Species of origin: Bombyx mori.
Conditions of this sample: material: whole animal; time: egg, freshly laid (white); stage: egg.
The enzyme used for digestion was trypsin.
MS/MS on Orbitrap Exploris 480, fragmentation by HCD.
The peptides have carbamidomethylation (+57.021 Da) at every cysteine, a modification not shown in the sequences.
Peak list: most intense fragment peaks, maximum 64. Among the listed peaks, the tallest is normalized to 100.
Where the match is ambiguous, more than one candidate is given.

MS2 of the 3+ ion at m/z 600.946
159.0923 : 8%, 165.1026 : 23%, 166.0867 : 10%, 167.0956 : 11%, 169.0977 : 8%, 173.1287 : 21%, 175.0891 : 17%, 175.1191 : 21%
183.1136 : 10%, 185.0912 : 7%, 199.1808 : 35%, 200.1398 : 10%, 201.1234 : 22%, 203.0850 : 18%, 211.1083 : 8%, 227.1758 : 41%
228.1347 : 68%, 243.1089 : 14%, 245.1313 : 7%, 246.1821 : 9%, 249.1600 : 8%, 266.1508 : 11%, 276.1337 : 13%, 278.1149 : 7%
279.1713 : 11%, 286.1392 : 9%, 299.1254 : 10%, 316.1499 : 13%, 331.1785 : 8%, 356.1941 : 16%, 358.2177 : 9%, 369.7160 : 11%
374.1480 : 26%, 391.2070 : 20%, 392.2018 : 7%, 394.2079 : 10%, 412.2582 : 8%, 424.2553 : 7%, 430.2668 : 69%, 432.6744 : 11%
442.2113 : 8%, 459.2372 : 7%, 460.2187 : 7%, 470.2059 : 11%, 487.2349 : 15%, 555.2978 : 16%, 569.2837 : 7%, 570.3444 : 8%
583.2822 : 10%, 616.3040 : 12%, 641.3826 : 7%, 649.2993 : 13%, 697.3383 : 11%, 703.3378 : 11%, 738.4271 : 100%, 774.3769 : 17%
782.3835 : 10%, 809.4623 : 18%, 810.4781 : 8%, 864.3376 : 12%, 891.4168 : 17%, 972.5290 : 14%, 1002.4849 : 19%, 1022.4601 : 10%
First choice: FQDIGAFMGHQEHQR (90%)
Modified residues: none | Molecular formula: C78H113N25O23S | Calculated mass: 1799.8162 Da | Share of listed intensity explained: 9% | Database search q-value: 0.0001 | Precursor neutral mass: 1799.816 Da | Residues the ladder does not order: F1-Q2, D3-I4, G5-F7, G9-H10, E12-Q14
Ion assignments:
175.1191: y1
276.1337: b2
569.2837: y4
649.2993: y11++
697.3383: y5
891.4168: y7
1022.4601: y8